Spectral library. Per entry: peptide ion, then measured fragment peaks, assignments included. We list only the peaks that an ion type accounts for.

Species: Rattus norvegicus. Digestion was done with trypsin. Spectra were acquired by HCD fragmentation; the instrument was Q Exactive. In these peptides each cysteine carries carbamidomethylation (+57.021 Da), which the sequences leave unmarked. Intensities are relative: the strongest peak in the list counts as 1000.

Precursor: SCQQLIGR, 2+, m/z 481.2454
158.093 | 168 y1-NH3
175.119 | 599 y1
215.116 | 116 y2-NH3
220.076 | 173 a2
232.141 | 652 y2
248.070 | 446 b2
345.225 | 742 y3
458.308 | 733 y4
569.342 | 137 y5-NH3
586.365 | 548 y5
697.398 | 339 y6-NH3
714.425 | 1000 y6
P(correct): 0.90